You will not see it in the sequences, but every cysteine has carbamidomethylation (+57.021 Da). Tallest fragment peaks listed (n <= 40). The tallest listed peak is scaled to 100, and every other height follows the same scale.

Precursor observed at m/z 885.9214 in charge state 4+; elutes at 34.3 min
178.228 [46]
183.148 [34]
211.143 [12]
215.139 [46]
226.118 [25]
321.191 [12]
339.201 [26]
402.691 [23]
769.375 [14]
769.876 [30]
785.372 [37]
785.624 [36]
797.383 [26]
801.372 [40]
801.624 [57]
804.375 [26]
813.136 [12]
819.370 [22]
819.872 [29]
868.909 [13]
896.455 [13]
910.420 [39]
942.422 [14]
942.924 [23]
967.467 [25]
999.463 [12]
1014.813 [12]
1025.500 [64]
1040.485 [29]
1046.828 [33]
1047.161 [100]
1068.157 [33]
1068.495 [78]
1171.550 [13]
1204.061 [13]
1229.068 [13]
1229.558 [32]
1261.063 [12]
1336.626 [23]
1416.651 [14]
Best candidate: LPQPPICTIDVYM[+15.9949]IM[+15.9949]VKCWMIDSECRPR
Confidence: highly likely, 90%
Modified residues: oxidation on M13 and oxidation on M15; Molecular formula: C153H246N40O44S6; Monoisotopic mass: 3539.6566 Da; Mass error: -0.0 ppm; Intensity explained: 42%; Bond coverage: 7 of 27; From protein: Receptor tyrosine-protein kinase erbB-2 (ERBB2, P04626); Precursor neutral mass: 3539.656 Da; Order not shown by the fragments: L1-P2, P4-I9, D10-I14, K17-D22, S23-R28
Fragment assignments:
178.228 [46] unknown
183.148 [34] a2
211.143 [12] b2
215.139 [46] unknown
226.118 [25] unknown
321.191 [12] b3-H2O
339.201 [26] b3
402.691 [23] y6 2+
769.375 [14] unknown
769.876 [30] unknown
785.372 [37] unknown
785.624 [36] unknown
797.383 [26] unknown
801.372 [40] y25 4+
801.624 [57] y25 4+ isotope
804.375 [26] y6
813.136 [12] unknown
819.370 [22] y12 2+
819.872 [29] y12 2+ isotope
868.909 [13] y13 2+
896.455 [13] unknown
910.420 [39] y14-CH4SO 2+
942.422 [14] y14 2+
942.924 [23] y14 2+ isotope
967.467 [25] unknown
999.463 [12] unknown
1014.813 [12] unknown
1025.500 [64] unknown
1040.485 [29] unknown
1046.828 [33] unknown
1047.161 [100] unknown
1068.157 [33] y25 3+
1068.495 [78] y25 3+ isotope
1171.550 [13] unknown
1204.061 [13] unknown
1229.068 [13] unknown
1229.558 [32] unknown
1261.063 [12] y19 2+
1336.626 [23] unknown
1416.651 [14] unknown

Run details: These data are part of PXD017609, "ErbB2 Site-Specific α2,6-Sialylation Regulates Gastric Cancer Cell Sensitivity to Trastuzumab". The sample was prepared from Homo sapiens. The study maps site-specific N-glycosylation of the ErbB2 receptor in gastric cancer cells and asks how ST6Gal1-mediated alpha2,6-sialylation affects trastuzumab sensitivity. ErbB2 was immunoprecipitated from NCI-N87 wild-type and three CRISPR ST6GAL1 knockout clones (two biological replicates), gel-purified and analysed by glycoproteomics. Recorded for this sample: material: ErbB2 immunoprecipitate, gel band. Digestion of the proteins employed trypsin. Spectra were recorded on Orbitrap Fusion using HCD fragmentation.